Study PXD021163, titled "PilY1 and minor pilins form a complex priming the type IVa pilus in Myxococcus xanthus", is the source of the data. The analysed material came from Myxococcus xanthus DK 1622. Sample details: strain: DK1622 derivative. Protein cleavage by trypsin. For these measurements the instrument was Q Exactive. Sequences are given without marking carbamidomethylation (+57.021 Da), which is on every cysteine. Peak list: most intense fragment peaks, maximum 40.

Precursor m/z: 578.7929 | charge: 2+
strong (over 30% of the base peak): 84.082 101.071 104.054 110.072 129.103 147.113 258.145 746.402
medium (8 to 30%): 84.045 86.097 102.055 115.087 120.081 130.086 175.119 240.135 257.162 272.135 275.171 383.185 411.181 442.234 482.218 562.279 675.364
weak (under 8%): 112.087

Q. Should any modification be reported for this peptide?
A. No, none.

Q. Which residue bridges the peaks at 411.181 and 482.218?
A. They sit 71.037 apart, and that matches alanine (A) (residue mass 71.037).

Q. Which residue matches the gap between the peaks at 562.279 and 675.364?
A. Here the gap is 113.085, a match for leucine or isoleucine (L/I) with its residue mass of 113.084.

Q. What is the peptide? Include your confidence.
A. AAMHALSAEQK
Confidence: confident

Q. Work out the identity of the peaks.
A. immonium E-H2O (84.045), immonium K-NH3 (84.082), immonium L/I (86.097), immonium Q (101.071), immonium E (102.055), immonium M (104.054), immonium H (110.072), a2 (115.087), y1-H2O (129.103), y1-NH3 (130.086), y1 (147.113), y2-H2O (257.162), y2-NH3 (258.145), y2 (275.171), a4 (383.185), b4 (411.181), y8^2 (442.234), b5 (482.218), y5 (562.279), y6 (675.364), y7 (746.402)